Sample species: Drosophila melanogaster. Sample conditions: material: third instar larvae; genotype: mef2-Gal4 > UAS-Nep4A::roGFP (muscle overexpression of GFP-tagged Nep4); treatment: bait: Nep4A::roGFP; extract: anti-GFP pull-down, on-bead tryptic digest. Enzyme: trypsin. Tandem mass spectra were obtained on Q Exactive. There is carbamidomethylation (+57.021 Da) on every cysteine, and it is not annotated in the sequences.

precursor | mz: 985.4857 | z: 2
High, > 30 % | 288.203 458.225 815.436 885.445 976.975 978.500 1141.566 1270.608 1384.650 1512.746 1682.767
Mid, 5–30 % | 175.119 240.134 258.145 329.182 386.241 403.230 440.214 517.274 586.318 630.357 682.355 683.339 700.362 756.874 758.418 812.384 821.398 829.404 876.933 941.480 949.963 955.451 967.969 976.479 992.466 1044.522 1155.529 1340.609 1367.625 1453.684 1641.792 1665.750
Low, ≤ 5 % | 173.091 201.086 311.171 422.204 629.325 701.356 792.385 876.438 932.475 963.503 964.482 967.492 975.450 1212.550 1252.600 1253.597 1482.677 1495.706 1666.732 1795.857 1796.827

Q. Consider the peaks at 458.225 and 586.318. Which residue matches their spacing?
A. Spacing 128.093 -> lysine (K), residue mass 128.095.

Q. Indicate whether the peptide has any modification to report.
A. Nope.

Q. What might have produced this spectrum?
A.
#1 AEKEKNEYYGQLNDLR: very strong

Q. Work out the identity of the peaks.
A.
175.119	y1
288.203	y2
403.230	y3
517.274	y4
630.357	y5
758.418	y6
815.436	y7
978.500	y8
1141.566	y9
1270.608	y10
1384.650	y11
1512.746	y12
756.874	y12^2+
1641.792	y13
821.398	y13^2+
885.445	y14^2+
949.963	y15^2+
201.086	b2
329.182	b3
458.225	b4
586.318	b5
700.362	b6
829.404	b7
992.466	b8
1155.529	b9
1212.550	b10
1340.609	b11
1453.684	b12
1682.767	b14
1795.857	b15
1252.600	y10-H2O
1367.625	y11-NH3
1495.706	y12-NH3
876.438	y14-H2O^2+
876.933	y14-NH3^2+
311.171	b3-H2O
440.214	b4-H2O
682.355	b6-H2O
683.339	b6-NH3
812.384	b7-NH3
975.450	b8-NH3
1665.750	b14-NH3
173.091	a2
976.479	parent-H2O^2+
976.975	parent-NH3^2+
240.134	internal EK-H2O
258.145	internal EK
386.241	internal KEK
1253.597	y10-H2O M+1